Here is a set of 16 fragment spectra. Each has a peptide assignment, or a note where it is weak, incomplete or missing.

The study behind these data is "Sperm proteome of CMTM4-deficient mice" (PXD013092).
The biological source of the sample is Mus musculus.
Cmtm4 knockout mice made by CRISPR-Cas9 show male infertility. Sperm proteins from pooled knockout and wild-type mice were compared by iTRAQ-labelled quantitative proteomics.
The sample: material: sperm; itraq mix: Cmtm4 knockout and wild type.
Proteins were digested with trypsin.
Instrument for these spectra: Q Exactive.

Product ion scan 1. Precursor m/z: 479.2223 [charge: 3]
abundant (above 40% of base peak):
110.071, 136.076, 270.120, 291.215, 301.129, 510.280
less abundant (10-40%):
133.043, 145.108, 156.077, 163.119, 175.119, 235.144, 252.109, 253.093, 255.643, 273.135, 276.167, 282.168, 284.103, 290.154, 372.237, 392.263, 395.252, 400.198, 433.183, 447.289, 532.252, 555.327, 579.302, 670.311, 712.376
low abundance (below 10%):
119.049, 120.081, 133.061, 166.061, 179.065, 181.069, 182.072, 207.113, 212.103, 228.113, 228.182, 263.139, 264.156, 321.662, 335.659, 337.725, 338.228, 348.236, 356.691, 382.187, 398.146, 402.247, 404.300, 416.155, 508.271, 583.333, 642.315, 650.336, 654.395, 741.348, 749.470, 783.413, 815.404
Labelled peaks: imm. H (110.071) | imm. C(cam) (133.043) | y1 (133.061) | imm. Y (136.076) | whole tag (145.108) | int. YV-CO (235.144) | y2-H2O (252.109) | y2-NH3 (253.093) | b3^2 (255.643) | int. YV (263.139) | y2 (270.120) | int. YH-CO (273.135) | b1 (282.168) | int. YH (301.129) | b4^2 (335.659) | b2 (395.252) | int. VYH (400.198) | y3-NH3 (416.155) | y3 (433.183) | b3 (510.280) | y4 (532.252) | a4 (642.315) | b4 (670.311) | b5 (741.348)
Top hit: (+144.10)-HIDC(+57.02)AYVYHN (high)
Mods: an iTRAQ 4-plex tag on the N-terminus and carbamidomethylation on C4 | Precursor error: -1.5 ppm | Bond coverage: 9 of 9 | From protein: Aldo-keto reductase family 1 member B7 (Akr1b7, P21300) | Organism: Mus musculus | Residues the ladder does not order: none

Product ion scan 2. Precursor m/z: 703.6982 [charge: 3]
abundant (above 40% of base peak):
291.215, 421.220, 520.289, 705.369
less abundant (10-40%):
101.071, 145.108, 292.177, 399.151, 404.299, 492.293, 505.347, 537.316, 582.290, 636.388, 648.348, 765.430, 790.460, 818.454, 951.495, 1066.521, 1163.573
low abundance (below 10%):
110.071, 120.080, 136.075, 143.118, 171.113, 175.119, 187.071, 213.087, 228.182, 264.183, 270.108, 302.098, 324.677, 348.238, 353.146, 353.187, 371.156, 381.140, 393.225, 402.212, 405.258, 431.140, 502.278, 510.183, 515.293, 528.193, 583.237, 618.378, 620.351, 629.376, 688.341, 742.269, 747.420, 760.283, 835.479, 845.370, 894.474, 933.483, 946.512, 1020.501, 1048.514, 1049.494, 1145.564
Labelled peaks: imm. Q (101.071) | imm. F (120.080) | int. GL-CO (143.118) | whole tag (145.108) | int. GL (171.113) | int. GE (187.071) | int. PN(+0.98) (213.087) | a1 (264.183) | int. PN(+0.98)G (270.108) | y1 (291.215) | b1 (292.177) | int. N(+0.98)GE (302.098) | a2 (393.225) | int. PN(+0.98)GE (399.151) | y2 (404.299) | b2 (421.220) | int. N(+0.98)GEE (431.140) | a3 (492.293) | b3-H2O (502.278) | y3 (505.347) | b3 (520.289) | int. PN(+0.98)GEE (528.193) | y9^2 (582.290) | y4-H2O (618.378) | a4 (620.351) | y4 (636.388) | b4 (648.348) | b5-NH3 (688.341) | b5 (705.369) | y5-H2O (747.420) | y5 (765.430) | a6 (790.460) | b6 (818.454) | y6 (894.474) | y7-H2O (933.483) | b7 (946.512) | y7 (951.495) | y8-H2O (1048.514) | y8-NH3 (1049.494) | y8 (1066.521) | y9-H2O (1145.564) | y9 (1163.573)
Top hit: (+144.10)-FEVQGLQPN(+0.98)GEEMTLK(+144.10) (fairly high)
Mods: an iTRAQ 4-plex tag on the N-terminus, deamidation on N9 and an iTRAQ 4-plex tag on K16 | Precursor error: +1.2 ppm | Bond coverage: 15 of 15 | From protein: Ubiquitin-like modifier-activating enzyme 1 (Uba1, Q02053) | Organism: Mus musculus | Residues the ladder does not order: none

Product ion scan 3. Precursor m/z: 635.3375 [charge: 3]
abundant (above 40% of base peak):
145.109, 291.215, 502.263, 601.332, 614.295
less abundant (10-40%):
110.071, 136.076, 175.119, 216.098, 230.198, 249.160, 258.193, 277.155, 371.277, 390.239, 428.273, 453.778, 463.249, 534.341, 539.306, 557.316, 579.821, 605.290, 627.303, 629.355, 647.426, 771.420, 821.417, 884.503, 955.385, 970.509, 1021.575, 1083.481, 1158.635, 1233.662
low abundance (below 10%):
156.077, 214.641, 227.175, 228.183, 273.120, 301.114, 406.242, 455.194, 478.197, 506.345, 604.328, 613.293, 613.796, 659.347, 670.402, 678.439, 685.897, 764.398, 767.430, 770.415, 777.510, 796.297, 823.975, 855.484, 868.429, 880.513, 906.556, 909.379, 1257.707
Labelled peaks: imm. H (110.071) | imm. Y (136.076) | whole tag (145.109) | y2^2 (214.641) | a1 (230.198) | b1 (258.193) | y1 (291.215) | int. N(+0.98)GQ (301.114) | y2 (428.273) | b3 (502.263) | y3-H2O (539.306) | y3 (557.316) | b4 (601.332) | y4 (670.402) | b5 (764.398) | b6 (821.417) | y6 (855.484) | y7 (970.509)
Top hit: (+144.10)-IEDVYGLN(+0.98)GQIEHK(+144.10) (high)
Mods: an iTRAQ 4-plex tag on the N-terminus, deamidation on N8 and an iTRAQ 4-plex tag on K14 | Precursor error: -1.3 ppm | Bond coverage: 11 of 13 | From protein: Lipid droplet-associated hydrolase (Ldah, Q8BVA5) | Organism: Mus musculus | Residues the ladder does not order: E2-D3, G9-Q10

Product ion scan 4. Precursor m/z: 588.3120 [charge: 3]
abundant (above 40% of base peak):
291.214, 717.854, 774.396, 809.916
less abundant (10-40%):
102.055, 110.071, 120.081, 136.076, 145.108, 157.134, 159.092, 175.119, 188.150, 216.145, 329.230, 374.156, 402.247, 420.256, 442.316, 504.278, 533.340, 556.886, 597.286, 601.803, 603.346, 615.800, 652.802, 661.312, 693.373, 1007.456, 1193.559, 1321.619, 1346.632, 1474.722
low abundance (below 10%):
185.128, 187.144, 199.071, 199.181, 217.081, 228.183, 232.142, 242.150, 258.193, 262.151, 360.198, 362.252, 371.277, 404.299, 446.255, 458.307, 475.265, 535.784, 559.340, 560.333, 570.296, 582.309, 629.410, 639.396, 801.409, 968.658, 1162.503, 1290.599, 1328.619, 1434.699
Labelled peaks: imm. E (102.055) | imm. Y (136.076) | whole tag (145.108) | a1 (188.150) | b1 (216.145) | int. LQ (242.150) | y1 (291.214) | b2 (329.230) | y2-H2O (402.247) | y2 (420.256) | b3 (442.316) | y3 (533.340) | p-H2O^3 (582.309) | y8^2 (597.286) | b5-H2O (639.396) | y9-NH3^2 (652.802) | y9^2 (661.312) | y4 (693.373) | y10^2 (717.854) | y11^2 (774.396) | y6 (1007.456) | y8 (1193.559) | y9 (1321.619) | y10 (1434.699)
Top hit: (+144.10)-AILQSVYEC(+57.02)IEK(+144.10) + a sodium ion in place of a proton (+21.982 Da) (site open) (fairly high)
From protein: glycerol kinase (Gykl1, Q8C635) | Organism: Mus musculus

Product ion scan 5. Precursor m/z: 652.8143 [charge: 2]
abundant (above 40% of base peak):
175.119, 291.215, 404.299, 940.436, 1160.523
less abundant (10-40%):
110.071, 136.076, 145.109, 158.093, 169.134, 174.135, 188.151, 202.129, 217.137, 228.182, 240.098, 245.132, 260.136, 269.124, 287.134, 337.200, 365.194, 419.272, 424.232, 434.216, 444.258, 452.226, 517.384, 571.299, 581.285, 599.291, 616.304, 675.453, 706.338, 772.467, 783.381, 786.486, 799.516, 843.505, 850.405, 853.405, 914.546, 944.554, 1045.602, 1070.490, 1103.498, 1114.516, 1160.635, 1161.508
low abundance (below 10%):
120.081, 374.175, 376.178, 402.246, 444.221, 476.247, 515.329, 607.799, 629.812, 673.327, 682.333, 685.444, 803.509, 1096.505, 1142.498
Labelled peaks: imm. F (120.081) | imm. Y (136.076) | whole tag (145.109) | y1-NH3 (158.093) | a1 (174.135) | y1 (175.119) | b1 (202.129) | y2-NH3 (287.134) | a2 (337.200) | b2 (365.194) | a3 (424.232) | b3-H2O (434.216) | b3 (452.226) | y4 (476.247) | a4 (571.299) | b4-H2O (581.285) | b4 (599.291) | b5-H2O (682.333) | y6 (706.338) | y7 (853.405) | y8 (940.436) | y9 (1103.498)
Top hit: (+144.10)-GYSFTT(+27.99)TAER (low); (+144.10)-GYSFTTT(+27.99)AER (very low)

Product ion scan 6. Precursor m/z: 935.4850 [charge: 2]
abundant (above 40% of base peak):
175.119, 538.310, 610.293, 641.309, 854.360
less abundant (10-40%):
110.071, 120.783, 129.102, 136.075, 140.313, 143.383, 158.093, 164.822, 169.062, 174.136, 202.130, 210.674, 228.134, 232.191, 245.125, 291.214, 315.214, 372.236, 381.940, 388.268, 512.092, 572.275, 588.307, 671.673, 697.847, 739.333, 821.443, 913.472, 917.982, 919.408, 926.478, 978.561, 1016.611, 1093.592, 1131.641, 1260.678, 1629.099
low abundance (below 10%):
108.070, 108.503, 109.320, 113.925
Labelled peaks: y1-NH3 (158.093) | a1 (174.136) | y1 (175.119) | b1 (202.130) | int. LN (228.134) | y2-NH3 (245.125) | b2 (315.214) | b3 (372.236) | b5 (610.293) | b6 (739.333) | b7 (854.360) | p-H2O^2 (926.478) | y9 (1016.611) | y10 (1131.641) | y11 (1260.678)
Top hit: (+144.10)-GLGTDEDSILNLLTSR plus a sodium ion in place of a proton (+21.982 Da), site not determined (low)

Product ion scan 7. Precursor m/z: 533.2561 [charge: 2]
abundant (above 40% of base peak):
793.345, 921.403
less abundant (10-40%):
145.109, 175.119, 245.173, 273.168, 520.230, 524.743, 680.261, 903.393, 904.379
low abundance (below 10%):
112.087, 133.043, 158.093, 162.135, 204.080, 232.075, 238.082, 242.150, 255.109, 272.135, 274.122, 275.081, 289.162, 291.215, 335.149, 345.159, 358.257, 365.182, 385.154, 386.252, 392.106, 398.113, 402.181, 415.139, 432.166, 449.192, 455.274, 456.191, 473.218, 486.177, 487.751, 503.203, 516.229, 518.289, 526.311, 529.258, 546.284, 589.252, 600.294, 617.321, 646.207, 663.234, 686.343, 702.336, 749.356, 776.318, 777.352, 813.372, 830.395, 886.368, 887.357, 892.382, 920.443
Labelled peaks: imm. R-NH3 (112.087) | imm. C(cam) (133.043) | whole tag (145.109) | y1-NH3 (158.093) | y1 (175.119) | int. C(+57.02)A-CO (204.080) | int. C(+57.02)A (232.075) | a1 (245.173) | y2-NH3 (272.135) | b1 (273.168) | int. LC(+57.02) (274.122) | int. C(+57.02)N (275.081) | y2 (289.162) | int. LC(+57.02)A (345.159) | a2 (358.257) | b2 (386.252) | int. C(+57.02)AC(+57.02) (392.106) | y3-NH3 (432.166) | y3 (449.192) | y4-NH3 (503.203) | a3 (518.289) | y4 (520.230) | p-NH3^2 (524.743) | b3-NH3 (529.258) | b3 (546.284) | b4-NH3 (600.294) | b4 (617.321) | y5-NH3 (663.234) | y5 (680.261) | a5 (749.356) | y6-NH3 (776.318) | b5 (777.352) | y6 (793.345)
Top hit: (+144.10)-QLC(+57.02)AC(+57.02)NR (high)
Mods: an iTRAQ 4-plex tag on the N-terminus, carbamidomethylation on C3 and carbamidomethylation on C5 | Precursor error: -0.1 ppm | Bond coverage: 6 of 6 | From protein: Protein MENT (Ment, Q569E4) | Organism: Mus musculus | Residues the ladder does not order: none

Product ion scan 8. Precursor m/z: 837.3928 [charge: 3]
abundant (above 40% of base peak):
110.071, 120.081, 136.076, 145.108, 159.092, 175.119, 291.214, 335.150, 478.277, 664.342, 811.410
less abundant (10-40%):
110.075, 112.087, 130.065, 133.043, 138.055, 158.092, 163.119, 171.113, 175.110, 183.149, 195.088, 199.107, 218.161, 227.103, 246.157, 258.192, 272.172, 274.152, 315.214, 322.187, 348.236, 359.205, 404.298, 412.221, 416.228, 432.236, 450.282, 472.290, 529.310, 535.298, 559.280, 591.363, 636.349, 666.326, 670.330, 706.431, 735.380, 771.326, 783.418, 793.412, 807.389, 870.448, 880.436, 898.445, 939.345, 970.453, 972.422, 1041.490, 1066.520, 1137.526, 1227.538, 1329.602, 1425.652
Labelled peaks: imm. H (110.071) | imm. R-NH3 (112.087) | imm. F (120.081) | imm. Y (136.076) | whole tag (145.108) | y1-NH3 (158.092) | imm. W (159.092) | int. PT-CO (171.113) | y1 (175.119) | int. HG (195.088) | int. PT (199.107) | b1 (258.192) | b2 (315.214) | a3 (450.282) | b3 (478.277) | b4 (535.298) | a5 (636.349) | b5 (664.342) | y5 (670.330) | a6 (783.418) | y6 (807.389) | b6 (811.410) | a7 (870.448) | b7-H2O (880.436) | b7 (898.445) | y7 (970.453) | y8 (1041.490) | b8-H2O (1066.520) | y12 (1425.652)
Top hit: (+144.10)-LGYGEFSWPTGEAYHGQFYR at M+1 (high)
Mods: an iTRAQ 4-plex tag on the N-terminus | Bond coverage: 13 of 19 | From protein: Ankyrin repeat and MYND domain-containing protein 1 (Ankmy1, Q8C0W1) | Organism: Mus musculus | Residues the ladder does not order: P9-E12, G16-Y19

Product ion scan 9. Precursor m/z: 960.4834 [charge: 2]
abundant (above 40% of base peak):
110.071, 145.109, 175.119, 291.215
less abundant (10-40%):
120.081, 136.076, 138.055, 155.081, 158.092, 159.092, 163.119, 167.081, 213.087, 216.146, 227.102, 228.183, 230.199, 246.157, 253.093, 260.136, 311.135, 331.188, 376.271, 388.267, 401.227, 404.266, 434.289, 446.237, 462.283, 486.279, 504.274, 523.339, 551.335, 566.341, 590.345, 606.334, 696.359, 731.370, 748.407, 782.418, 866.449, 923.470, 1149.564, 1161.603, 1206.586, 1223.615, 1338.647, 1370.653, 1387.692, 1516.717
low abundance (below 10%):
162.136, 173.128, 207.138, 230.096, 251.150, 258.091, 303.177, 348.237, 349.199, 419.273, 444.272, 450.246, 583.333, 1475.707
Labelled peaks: imm. F (120.081) | whole tag (145.109) | y1-NH3 (158.092) | y1 (175.119) | b1 (216.146) | b3 (401.227) | y5 (606.334) | y12 (1161.603) | b14 (1370.653) | y14 (1387.692)
Top hit: (+144.10)-AQGMPEGGGALAEGFQVR at M+1 (medium)

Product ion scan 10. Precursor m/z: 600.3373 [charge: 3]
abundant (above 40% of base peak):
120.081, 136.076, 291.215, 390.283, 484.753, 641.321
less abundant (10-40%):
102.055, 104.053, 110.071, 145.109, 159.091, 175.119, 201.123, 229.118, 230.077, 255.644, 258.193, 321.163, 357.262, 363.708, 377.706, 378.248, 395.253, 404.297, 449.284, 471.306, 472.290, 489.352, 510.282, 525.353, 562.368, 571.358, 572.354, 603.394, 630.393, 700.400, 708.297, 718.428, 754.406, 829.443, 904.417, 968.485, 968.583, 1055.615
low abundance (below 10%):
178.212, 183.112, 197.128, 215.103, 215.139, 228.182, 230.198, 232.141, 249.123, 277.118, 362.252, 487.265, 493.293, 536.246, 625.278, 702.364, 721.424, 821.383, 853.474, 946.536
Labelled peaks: imm. M (104.053) | imm. H (110.071) | whole tag (145.109) | int. DL-CO (201.123) | int. VD (215.103) | int. DL (229.118) | int. DN (230.077) | a1 (230.198) | b3^2 (255.644) | b1 (258.193) | y1 (291.215) | b4^2 (321.163) | b5^2 (377.706) | y2 (390.283) | b2 (395.253) | b7^2 (484.753) | y3 (489.352) | b3 (510.282) | y4 (603.394) | b4 (641.321) | y5 (718.428) | b5 (754.406) | b6 (853.474) | y7 (946.536)
Top hit: (+144.10)-LHN(+0.98)MIVDLDNVVK(+144.10) (high)
Mods: an iTRAQ 4-plex tag on the N-terminus, deamidation on N3 and an iTRAQ 4-plex tag on K13 | Precursor error: -0.1 ppm | Bond coverage: 12 of 12 | From protein: MICOS complex subunit Mic60 (Immt, Q8CAQ8) | Organism: Mus musculus | Residues the ladder does not order: none

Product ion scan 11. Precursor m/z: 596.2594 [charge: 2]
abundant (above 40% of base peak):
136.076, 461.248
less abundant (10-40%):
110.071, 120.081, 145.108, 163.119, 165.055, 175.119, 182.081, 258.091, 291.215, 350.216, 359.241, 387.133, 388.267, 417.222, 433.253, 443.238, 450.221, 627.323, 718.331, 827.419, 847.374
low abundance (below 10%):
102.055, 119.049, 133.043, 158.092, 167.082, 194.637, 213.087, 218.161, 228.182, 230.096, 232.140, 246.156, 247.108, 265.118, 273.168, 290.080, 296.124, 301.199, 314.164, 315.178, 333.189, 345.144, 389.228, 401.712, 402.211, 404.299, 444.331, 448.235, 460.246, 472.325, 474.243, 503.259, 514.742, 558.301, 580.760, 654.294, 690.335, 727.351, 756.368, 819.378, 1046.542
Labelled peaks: imm. E (102.055) | imm. C(cam) (133.043) | imm. Y (136.076) | whole tag (145.108) | y1 (182.081) | b1 (232.140) | b2-H2O (315.178) | b2 (333.189) | y2 (345.144) | int. PC(+57.02)E (387.133) | a3 (433.253) | b3-H2O (443.238) | b3 (461.248) | b4 (558.301) | a5 (690.335) | b5 (718.331) | a6 (819.378) | b6 (847.374)
Top hit: (+144.10)-STQPC(+57.02)EYY (high)
Mods: an iTRAQ 4-plex tag on the N-terminus and carbamidomethylation on C5 | Precursor error: +0.6 ppm | Bond coverage: 7 of 7 | From protein: Cytochrome c oxidase subunit 6B2 (Cox6b2, Q80ZN9) | Organism: Mus musculus | Residues the ladder does not order: none

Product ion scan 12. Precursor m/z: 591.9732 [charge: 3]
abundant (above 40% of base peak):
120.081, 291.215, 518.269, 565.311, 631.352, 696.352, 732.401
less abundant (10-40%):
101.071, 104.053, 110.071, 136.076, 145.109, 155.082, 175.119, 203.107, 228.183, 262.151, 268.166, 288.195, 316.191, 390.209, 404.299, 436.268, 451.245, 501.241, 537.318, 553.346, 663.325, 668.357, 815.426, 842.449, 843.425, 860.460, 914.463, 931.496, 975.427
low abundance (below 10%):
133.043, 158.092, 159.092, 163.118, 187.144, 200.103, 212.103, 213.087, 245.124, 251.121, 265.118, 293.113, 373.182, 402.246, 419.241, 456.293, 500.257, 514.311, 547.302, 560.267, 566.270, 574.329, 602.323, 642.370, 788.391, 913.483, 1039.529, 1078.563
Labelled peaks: imm. Q (101.071) | imm. M (104.053) | imm. F (120.081) | imm. Y (136.076) | whole tag (145.109) | y1-NH3 (158.092) | y1 (175.119) | int. AQ (200.103) | y2-NH3 (245.124) | y2 (262.151) | int. YE-CO (265.118) | int. YE (293.113) | y3-NH3 (373.182) | y3 (390.209) | b2-NH3 (419.241) | b2 (436.268) | y4-H2O (500.257) | y4-NH3 (501.241) | y4 (518.269) | a3 (537.318) | b3-H2O (547.302) | b3 (565.311) | y5 (631.352) | a4 (668.357) | b4 (696.352) | y6 (732.401) | a5 (815.426) | y7-H2O (842.449) | b5 (843.425) | y7 (860.460) | y8-H2O (913.483) | b6 (914.463) | y8 (931.496) | y9 (1078.563)
Top hit: K(+144.10)YEMFAQTLQQSR (fairly high); (+144.10)-KYEMFAQTLQQSR (very low)
Mods: an iTRAQ 4-plex tag on K1 | Precursor error: -1.3 ppm | Bond coverage: 11 of 12 | From protein: Transitional endoplasmic reticulum ATPase (Vcp, Q01853) | Organism: Mus musculus | Residues the ladder does not order: K1-Y2

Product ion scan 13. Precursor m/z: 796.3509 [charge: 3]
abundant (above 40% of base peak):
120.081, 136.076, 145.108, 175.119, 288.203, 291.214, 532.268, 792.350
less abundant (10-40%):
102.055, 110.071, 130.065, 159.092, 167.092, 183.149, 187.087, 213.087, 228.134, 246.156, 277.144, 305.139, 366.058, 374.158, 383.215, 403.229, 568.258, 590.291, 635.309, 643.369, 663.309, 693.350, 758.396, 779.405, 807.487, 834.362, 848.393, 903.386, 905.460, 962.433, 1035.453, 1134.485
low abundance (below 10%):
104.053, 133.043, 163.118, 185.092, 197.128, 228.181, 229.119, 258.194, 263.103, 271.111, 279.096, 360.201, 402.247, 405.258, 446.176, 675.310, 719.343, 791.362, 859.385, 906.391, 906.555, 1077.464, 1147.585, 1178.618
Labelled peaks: imm. E (102.055) | imm. M (104.053) | imm. F (120.081) | imm. C(cam) (133.043) | whole tag (145.108) | imm. W (159.092) | y1 (175.119) | int. IN (228.134) | int. LD (229.119) | a1 (277.144) | y2 (288.203) | b1 (305.139) | y3 (403.229) | b3 (532.268) | a4 (635.309) | b4 (663.309) | y6 (791.362) | b5 (792.350) | y7 (848.393) | y8 (962.433) | b7 (1035.453) | y9 (1077.464) | y10 (1134.485)
Top hit: (+144.10)-C(+57.02)INMEWGAFGDNGC(+57.02)LDDIR (high)
Mods: an iTRAQ 4-plex tag on the N-terminus, carbamidomethylation on C1 and carbamidomethylation on C14 | Precursor error: +1.9 ppm | Bond coverage: 13 of 18 | From protein: Hexokinase-1 (Hk1, P17710) | Organism: Mus musculus | Residues the ladder does not order: I2-N3, W6-G7, A8-F9, C14-D16

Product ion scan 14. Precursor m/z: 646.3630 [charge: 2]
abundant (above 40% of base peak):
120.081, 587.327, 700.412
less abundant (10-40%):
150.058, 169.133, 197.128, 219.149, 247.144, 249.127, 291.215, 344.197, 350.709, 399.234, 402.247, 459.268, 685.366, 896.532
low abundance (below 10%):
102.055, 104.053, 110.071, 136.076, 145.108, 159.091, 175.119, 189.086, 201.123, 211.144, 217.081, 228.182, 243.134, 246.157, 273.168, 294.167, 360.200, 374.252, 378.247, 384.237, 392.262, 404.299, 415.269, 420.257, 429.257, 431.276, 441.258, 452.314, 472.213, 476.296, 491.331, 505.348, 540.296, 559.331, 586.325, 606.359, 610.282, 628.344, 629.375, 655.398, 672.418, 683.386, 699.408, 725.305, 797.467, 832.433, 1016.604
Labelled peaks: imm. M (104.053) | imm. F (120.081) | whole tag (145.108) | y1 (150.058) | int. PV-CO (169.133) | int. PV (197.128) | int. IP (211.144) | int. VF-CO (219.149) | int. VF (247.144) | y2 (249.127) | b1 (273.168) | int. PVF (344.197) | b2 (360.200) | a3 (431.276) | b3-H2O (441.258) | b3 (459.268) | a4 (559.331) | b4 (587.327) | a5 (672.418) | b5-NH3 (683.386) | b5 (700.412) | b6 (797.467) | b7 (896.532)
Top hit: (+144.10)-QSVQIPVFVM (high)
Mods: an iTRAQ 4-plex tag on the N-terminus | Precursor error: -1.0 ppm | Bond coverage: 9 of 9 | From protein: Copper homeostasis protein cutC homolog (Cutc, Q9D8X1) | Organism: Mus musculus | Residues the ladder does not order: none

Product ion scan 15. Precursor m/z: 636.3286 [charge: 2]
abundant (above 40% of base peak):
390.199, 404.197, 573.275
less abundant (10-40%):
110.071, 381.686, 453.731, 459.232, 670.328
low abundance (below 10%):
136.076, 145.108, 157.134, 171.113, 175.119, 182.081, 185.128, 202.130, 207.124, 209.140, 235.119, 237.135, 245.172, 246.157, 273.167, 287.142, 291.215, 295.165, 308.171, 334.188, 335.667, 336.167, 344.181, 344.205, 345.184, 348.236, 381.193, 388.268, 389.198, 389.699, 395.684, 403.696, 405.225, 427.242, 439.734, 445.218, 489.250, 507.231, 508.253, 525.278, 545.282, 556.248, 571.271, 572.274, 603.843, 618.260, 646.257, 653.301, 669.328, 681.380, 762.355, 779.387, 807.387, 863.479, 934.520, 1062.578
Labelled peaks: imm. H (110.071) | imm. Y (136.076) | whole tag (145.108) | int. AL-CO (157.134) | int. VA (171.113) | y1 (182.081) | int. AL (185.128) | int. PH-CO (207.124) | int. HV-CO (209.140) | int. PH (235.119) | int. HV (237.135) | a1 (245.172) | b1 (273.167) | y2 (295.165) | int. HVA (308.171) | int. PHV (334.188) | b2 (344.205) | b6-NH3^2 (395.684) | b6^2 (404.197) | int. PHVA (405.225) | b7-NH3^2 (445.218) | b7^2 (453.731) | b3 (459.232) | b8^2 (489.250) | a4 (545.282) | b4-NH3 (556.248) | b4 (573.275) | b5-NH3 (653.301) | b5 (670.328) | a6 (779.387) | b6 (807.387)
Top hit: (+144.10)-QADNPHVALY (high)
Mods: an iTRAQ 4-plex tag on the N-terminus | Precursor error: -0.1 ppm | Bond coverage: 9 of 9 | From protein: Hypoxia up-regulated protein 1 (Hyou1, Q9JKR6) | Organism: Mus musculus | Residues the ladder does not order: none

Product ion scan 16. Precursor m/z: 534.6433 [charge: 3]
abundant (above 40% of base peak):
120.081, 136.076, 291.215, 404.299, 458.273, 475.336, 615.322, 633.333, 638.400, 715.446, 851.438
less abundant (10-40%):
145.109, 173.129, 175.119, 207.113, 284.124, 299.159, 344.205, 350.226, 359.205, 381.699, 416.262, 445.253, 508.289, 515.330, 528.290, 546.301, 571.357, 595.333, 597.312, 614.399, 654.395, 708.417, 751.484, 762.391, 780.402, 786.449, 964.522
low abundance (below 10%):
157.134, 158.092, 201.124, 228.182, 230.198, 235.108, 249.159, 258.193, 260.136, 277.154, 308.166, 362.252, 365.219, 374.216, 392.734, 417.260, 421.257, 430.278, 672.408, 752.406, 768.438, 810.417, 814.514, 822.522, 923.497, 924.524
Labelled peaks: imm. F (120.081) | imm. Y (136.076) | whole tag (145.109) | int. SF-CO (207.113) | int. SF (235.108) | int. LY-CO (249.159) | int. LY (277.154) | y1 (291.215) | b3 (374.216) | y2 (404.299) | a4 (417.260) | b4 (445.253) | y3 (475.336) | b5-H2O (528.290) | b5 (546.301) | b6-H2O (615.322) | b6 (633.333) | y4 (638.400) | y5 (751.484) | a7 (752.406) | b7-H2O (762.391) | b7 (780.402) | y6 (822.522) | b8 (851.438) | b9 (964.522)
Top hit: (+144.10)-ATGATSFALYALK(+144.10) (high)
Mods: an iTRAQ 4-plex tag on the N-terminus and an iTRAQ 4-plex tag on K13 | Precursor error: +0.8 ppm | Bond coverage: 10 of 12 | From protein: Normal mucosa of esophagus-specific gene 1 protein (Nmes1, Q810Q5) | Organism: Mus musculus | Residues the ladder does not order: A1-G3